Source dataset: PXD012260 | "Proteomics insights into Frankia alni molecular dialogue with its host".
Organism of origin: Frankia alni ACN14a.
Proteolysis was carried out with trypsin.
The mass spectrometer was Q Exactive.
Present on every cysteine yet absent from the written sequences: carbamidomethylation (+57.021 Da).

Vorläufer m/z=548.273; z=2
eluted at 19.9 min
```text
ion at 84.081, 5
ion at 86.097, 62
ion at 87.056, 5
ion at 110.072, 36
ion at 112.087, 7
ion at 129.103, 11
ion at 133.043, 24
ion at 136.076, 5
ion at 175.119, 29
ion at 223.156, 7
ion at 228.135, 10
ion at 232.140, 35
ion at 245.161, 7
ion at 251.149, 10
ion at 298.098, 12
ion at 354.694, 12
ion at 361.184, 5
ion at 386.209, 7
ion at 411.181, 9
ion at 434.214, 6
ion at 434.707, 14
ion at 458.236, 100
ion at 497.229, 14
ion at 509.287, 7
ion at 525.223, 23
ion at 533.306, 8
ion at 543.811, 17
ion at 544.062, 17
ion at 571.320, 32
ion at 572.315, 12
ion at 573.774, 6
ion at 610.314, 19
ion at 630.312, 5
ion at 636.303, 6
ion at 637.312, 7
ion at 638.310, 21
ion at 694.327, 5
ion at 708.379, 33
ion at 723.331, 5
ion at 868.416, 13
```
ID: GGLCHIPEGR (prob. 99%)
Mods: only the fixed ones | Theoretical neutral mass: 1094.5291 Da | Matched intensity: 80% | Bonds covered: 7 of 9 | Species: Frankia alni | Precursor neutral mass: 1094.531 Da
Peak identities: {"175.119": "y1", "232.140": "y2", "361.184": "y3", "458.236": "y4", "571.320": "y5", "708.379": "y6", "354.694": "y6++", "868.416": "y7", "434.707": "y7++", "228.135": "b3", "525.223": "b5", "638.310": "b6", "87.056": "a2", "497.229": "a5", "610.314": "a6", "223.156": "int HI-CO", "251.149": "int HI", "298.098": "int CH", "411.181": "int LCH", "86.097": "immonium L/I", "110.072": "immonium H", "112.087": "immonium R-NH3", "133.043": "immonium C(cam)"}